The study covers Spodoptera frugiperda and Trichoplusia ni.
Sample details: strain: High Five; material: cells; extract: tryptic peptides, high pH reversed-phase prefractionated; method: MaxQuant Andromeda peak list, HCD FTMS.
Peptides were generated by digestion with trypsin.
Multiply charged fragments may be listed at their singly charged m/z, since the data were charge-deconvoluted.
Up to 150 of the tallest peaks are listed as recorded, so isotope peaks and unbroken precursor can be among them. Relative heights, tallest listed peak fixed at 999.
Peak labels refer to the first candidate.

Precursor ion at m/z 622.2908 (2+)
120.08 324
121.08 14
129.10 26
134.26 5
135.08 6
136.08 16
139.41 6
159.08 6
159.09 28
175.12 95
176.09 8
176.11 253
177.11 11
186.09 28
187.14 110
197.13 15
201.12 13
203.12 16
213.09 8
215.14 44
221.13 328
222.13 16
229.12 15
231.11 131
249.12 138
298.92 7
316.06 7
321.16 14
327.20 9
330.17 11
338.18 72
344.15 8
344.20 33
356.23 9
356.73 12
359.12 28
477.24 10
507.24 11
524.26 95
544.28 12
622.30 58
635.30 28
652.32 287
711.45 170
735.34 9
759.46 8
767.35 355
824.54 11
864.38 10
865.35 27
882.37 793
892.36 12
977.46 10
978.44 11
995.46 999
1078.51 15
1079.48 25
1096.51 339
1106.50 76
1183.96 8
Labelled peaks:
ion	m/z
F immonium	120.08
F immonium+i	121.08
Y immonium	136.08
W immonium	159.09
y1	175.12
internal TL-CO	187.14
internal TL-H2O	197.13
internal LD-CO	201.12
internal TL	215.14
a2	221.13
a2+i	222.13
internal LD	229.12
b2-H2O	231.11
b2	249.12
y2-NH3	321.16
internal TLD	330.17
y2	338.18
b3-H2O	344.20
internal DDQ	359.12
b4	477.24
y3-NH3	507.24
y3	524.26
y4-NH3	635.30
y4	652.32
y5	767.35
y6-NH3	865.35
y6	882.37
y7-H2O	977.46
y7	995.46
y8-H2O	1078.51
y8-NH3	1079.48
y8	1096.51
Proposed peptide: FTLDDQWYR
ID confidence: confident
PTMs: none | Calculated mass: 1242.5669 Da | Error: +0.1 ppm | Backbone bonds with an ion: 8 of 8 | Precursor neutral mass: 1242.567 Da